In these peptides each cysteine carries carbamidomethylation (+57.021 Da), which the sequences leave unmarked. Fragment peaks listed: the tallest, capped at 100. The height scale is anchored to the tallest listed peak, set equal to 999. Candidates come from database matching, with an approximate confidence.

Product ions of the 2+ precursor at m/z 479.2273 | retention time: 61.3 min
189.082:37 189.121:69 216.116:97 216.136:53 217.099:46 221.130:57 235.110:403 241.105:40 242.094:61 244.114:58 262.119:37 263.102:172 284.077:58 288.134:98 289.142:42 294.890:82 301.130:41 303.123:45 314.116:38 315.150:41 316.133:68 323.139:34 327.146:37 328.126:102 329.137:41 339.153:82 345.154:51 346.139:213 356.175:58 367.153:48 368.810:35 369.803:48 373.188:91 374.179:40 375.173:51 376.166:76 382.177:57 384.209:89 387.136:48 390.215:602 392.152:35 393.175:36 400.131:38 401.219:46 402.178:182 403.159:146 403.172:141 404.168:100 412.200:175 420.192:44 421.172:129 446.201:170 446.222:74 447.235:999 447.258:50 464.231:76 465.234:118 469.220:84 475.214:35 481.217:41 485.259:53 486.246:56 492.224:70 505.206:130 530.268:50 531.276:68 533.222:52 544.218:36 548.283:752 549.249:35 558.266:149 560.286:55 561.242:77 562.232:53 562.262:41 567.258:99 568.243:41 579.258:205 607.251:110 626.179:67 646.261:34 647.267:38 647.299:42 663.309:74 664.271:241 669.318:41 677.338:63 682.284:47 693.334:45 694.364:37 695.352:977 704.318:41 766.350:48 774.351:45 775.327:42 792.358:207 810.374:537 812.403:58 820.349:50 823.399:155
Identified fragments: y_3 at 390.215; y_4 at 447.235; y_5 at 548.283; y_6 at 695.352; y_7 at 810.374; b_2 at 263.102; b_5 at 568.243; y_3-NH3 at 373.188; y_5-H2O at 530.268; y_6-H2O at 677.338; y_7-H2O at 792.358; a_2 at 235.110; a_3 at 382.177; int. GWG at 301.130; int. TGW-H2O at 327.146; int. TGW at 345.154; int. TGWG at 402.178; int. DFTG at 421.172; int. FTGW at 492.224
Assignment: FDFTGWGK - 99%
Chemical formula: C47H60N10O12
Theoretical neutral mass: 956.4392 Da
Precursor mass error: +0.9 ppm
Matched intensity: 49%
Bonds covered: 5 of 7
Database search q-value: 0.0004
Measured neutral mass: 956.440 Da

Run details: The sample was digested using trypsin. Instrument used: timsTOF Pro.